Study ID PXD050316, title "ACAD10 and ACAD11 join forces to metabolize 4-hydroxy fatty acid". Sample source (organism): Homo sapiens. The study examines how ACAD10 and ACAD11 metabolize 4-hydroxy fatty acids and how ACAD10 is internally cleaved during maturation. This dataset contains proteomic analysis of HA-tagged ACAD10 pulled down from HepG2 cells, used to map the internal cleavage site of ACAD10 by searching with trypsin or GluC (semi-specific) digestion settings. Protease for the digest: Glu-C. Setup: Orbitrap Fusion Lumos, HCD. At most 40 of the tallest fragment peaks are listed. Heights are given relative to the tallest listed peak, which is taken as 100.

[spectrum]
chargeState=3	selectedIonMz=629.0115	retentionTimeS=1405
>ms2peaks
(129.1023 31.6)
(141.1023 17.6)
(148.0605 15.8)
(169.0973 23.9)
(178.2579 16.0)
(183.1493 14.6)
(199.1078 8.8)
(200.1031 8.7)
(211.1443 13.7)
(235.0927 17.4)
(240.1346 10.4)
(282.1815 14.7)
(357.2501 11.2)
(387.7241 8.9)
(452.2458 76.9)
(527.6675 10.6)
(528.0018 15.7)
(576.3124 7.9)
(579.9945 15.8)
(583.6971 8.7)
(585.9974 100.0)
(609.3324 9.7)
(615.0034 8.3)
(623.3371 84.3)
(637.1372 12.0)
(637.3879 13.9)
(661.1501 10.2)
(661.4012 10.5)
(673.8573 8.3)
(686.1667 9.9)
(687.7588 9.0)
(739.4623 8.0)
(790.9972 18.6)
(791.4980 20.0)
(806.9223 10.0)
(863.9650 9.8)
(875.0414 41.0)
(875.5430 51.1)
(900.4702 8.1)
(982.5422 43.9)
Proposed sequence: AALQRAKQDMARQLRE (tentative)
Fragment assignments:
mz,ion
148.06,y1
452.25,y7 2+
739.46,b7
982.54,b9
806.92,y13-NH3 2+
623.34,prec-NH3 3+